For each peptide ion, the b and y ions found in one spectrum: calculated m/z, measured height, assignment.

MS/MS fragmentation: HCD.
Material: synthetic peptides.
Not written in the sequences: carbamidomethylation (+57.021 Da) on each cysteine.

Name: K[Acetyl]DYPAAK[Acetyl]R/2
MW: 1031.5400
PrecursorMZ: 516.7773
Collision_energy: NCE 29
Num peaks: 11
175.12 5 y1
286.14 46 b2
292.68 9 y5^2+
345.22 4 y2
374.21 8 y6^2+
416.26 7 y3
449.20 29 b3
487.30 13 y4
584.35 100 y5
747.41 35 y6
862.44 15 y7

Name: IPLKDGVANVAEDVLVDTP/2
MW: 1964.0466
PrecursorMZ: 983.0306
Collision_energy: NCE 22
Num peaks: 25
116.07 2 y1
217.12 5 y2
332.15 2 y3
431.21 3 y4
544.30 3 y5
643.37 2 y6
661.85 5 b13^2+
711.39 9 b14^2+
723.44 4 b7
767.93 19 b15^2+
794.48 2 b8
817.46 25 b16^2+
874.98 46 b17^2+
908.52 2 b9
925.50 100 b18^2+
926.49 2 y18^2+
958.47 2 y9
1007.59 6 b10
1078.63 3 b11
1207.67 3 b12
1322.70 2 b13
1421.76 5 b14
1534.85 5 b15
1633.92 2 b16
1748.94 1 b17

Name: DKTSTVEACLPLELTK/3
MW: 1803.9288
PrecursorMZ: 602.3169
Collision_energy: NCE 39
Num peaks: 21
147.11 24 y1
173.09 4 b3^2+
244.13 11 b2
248.16 30 y2
345.18 8 b3
350.72 16 y6^2+
361.24 21 y3
381.19 5 b7^2+
432.21 3 b4
490.29 21 y4
533.26 11 b5
553.26 2 b10^2+
603.37 14 y5
632.33 16 b6
700.42 100 y6
761.37 13 b7
813.51 13 y7
832.40 6 b8
973.54 5 y8
992.44 2 b9
1044.58 3 y9

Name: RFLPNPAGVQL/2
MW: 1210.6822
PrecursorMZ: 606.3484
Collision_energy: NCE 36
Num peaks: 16
132.10 14 y1
260.16 14 y2
304.18 4 b2
314.68 5 b5^2+
363.21 8 b6^2+
398.73 5 b7^2+
417.26 18 b3
427.24 5 b8^2+
584.34 6 y6
628.36 100 b5
725.41 2 b6
796.45 18 b7
853.47 91 b8
908.52 4 y9
952.54 25 b9
1080.59 5 b10

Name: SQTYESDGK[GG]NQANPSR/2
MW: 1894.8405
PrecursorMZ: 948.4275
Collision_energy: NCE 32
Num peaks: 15
175.12 14 y1
216.10 60 b2
317.15 37 b3
359.20 100 y3
473.25 54 y4
544.28 36 y5
672.34 24 y6
786.39 62 y7
790.36 16 y13^2+
1085.54 68 y9
1200.57 39 y10
1287.60 99 y11
1416.65 48 y12
1579.71 22 y13
1680.76 23 y14

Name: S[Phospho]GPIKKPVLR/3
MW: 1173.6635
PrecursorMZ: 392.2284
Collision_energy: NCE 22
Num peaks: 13
175.12 7 y1
242.67 100 y4^2+
288.20 20 y2
306.71 12 y5^2+
346.18 1 b6^2+
370.76 8 y6^2+
387.27 24 y3
427.30 21 y7^2+
475.83 22 y8^2+
484.32 86 y4
504.34 22 y9^2+
691.35 8 b6
740.51 1 y6

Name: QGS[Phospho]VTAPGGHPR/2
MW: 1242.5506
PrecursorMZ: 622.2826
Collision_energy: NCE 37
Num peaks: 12
175.12 6 y1
186.09 3 b2
272.17 14 y2
310.67 12 y6^2+
353.09 2 b3
409.23 3 y3
466.25 2 y4
523.27 7 y5
620.33 100 y6
691.36 31 y7
792.41 43 y8
891.48 8 y9

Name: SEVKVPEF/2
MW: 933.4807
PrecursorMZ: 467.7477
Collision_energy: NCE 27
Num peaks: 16
166.09 86 y1
217.08 86 b2
295.13 3 y2
316.15 9 b3
320.69 5 b6^2+
359.71 2 y6^2+
385.21 3 b7^2+
392.18 100 y3
444.25 11 b4
491.25 15 y4
543.31 45 b5
619.34 33 y5
640.37 8 b6
718.41 80 y6
769.41 39 b7
847.46 2 y7

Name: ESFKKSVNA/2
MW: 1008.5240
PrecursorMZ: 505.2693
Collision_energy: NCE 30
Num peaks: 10
204.10 90 y2
217.08 30 b2
397.23 66 y7^2+
440.75 100 y8^2+
460.75 89 b8^2+
518.29 53 y5
620.34 18 b5
646.39 49 y6
793.46 41 y7
806.44 39 b7